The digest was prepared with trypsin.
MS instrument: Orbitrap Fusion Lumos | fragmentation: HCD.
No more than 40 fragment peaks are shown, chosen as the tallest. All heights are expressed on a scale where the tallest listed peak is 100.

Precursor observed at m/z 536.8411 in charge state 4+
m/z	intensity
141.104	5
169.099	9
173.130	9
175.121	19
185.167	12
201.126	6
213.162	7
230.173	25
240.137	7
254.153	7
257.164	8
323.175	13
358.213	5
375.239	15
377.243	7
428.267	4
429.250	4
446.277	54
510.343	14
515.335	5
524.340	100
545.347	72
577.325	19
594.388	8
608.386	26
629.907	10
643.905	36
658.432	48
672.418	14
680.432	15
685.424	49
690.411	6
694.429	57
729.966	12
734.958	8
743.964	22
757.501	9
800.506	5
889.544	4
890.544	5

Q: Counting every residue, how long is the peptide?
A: 16 amino acid residues.

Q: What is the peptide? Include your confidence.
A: [TMT6plex]-FAELK[TMT6plex]PAATVIVATVR, very high, 99%

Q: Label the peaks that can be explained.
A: 175.121 [y1]; 375.239 [y3]; 446.277 [y4]; 545.347 [y5]; 658.432 [y6]; 757.501 [y7]; 377.243 [b1]; 577.325 [b3]; 690.411 [b4]; 524.340 [b5^2]; 608.386 [b7^2]; 643.905 [b8^2]; 694.429 [b9^2]; 743.964 [b10^2]; 800.506 [b11^2]; 257.164 [y2-NH3]; 358.213 [y3-NH3]; 428.267 [y4-H2O]; 429.250 [y4-NH3]; 515.335 [b5-H2O^2]; 685.424 [b9-H2O^2]; 734.958 [b10-H2O^2]; 141.104 [internal-PA-CO]; 169.099 [internal-PA]; 173.130 [internal-TV-CO]; 185.167 [internal-VI-CO]; 201.126 [internal-TV]; 213.162 [internal-VI]; 240.137 [internal-PAA]; 230.173 [intact tag]

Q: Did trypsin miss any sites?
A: Zero missed sites.

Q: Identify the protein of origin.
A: Formate--tetrahydrofolate ligase 1 (fhs1, Q251P8), residues 317 to 332.

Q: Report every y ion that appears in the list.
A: y1, y3, y4, y5, y6 and y7.

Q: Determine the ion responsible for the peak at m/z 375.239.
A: The peak at m/z 375.239 is y3: the last 3 residues (TVR), charge 1+.